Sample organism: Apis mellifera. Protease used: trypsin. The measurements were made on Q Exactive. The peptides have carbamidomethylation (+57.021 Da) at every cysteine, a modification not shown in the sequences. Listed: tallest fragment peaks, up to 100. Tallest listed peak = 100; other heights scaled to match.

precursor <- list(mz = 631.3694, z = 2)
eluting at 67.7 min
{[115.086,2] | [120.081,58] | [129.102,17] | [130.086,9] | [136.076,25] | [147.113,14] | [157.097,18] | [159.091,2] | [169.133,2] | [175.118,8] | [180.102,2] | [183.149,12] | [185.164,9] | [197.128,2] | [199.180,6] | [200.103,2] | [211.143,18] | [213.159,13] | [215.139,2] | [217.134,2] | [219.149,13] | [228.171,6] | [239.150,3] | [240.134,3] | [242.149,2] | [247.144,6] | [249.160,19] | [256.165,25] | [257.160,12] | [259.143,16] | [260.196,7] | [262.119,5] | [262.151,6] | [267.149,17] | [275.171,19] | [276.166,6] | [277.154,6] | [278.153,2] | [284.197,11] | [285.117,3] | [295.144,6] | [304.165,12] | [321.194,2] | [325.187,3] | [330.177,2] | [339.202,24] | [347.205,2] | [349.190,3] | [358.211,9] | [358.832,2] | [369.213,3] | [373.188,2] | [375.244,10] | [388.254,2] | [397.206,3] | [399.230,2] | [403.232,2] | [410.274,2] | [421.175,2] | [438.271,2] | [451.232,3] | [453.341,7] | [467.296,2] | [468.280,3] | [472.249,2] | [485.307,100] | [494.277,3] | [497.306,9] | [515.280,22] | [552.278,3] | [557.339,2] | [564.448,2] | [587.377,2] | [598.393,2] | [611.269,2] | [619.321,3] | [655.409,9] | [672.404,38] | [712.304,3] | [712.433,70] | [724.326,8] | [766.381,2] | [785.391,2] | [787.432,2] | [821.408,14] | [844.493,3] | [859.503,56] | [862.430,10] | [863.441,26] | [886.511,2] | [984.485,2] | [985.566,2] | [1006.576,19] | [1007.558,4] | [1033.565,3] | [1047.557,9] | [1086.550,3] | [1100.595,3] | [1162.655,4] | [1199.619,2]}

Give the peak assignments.
y1 +K at 147.113, y2 +Q at 275.171, y3 +I at 388.254, y4 +P at 485.307, y5 +L at 598.393, y6 +G at 655.409, y7 +G at 712.433, y8 +F at 859.503, y9 +F at 1006.576, y11 +GV at 1162.655, b2 +VG at 157.097, b3 +V at 256.165, b4 +F at 403.232, y1-NH3 at 130.086, y2-H2O at 257.160, y4-H2O at 467.296, y4-NH3 at 468.280, a2 at 129.102, a3 at 228.171, int(LP-CO) at 183.149, int(LP) at 211.143, int(VF-CO) at 219.149, int(IQ) at 242.149, int(VF) at 247.144, int(FGG) at 262.119, int(FF-CO) at 267.149, int(FF) at 295.144, int(GVF) at 304.165, int(GGLP) at 325.187, int(PIQ) at 339.202, int(GVFF) at 451.232, imm(F) at 120.081

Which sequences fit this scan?
1) VGVFFGGLPIQK	99%

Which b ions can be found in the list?
b2, b3 and b4.

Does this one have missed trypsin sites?
None present.

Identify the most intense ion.
Assignment for m/z 485.307: y4, i.e. the last 4 residues (PIQK), charge 1+.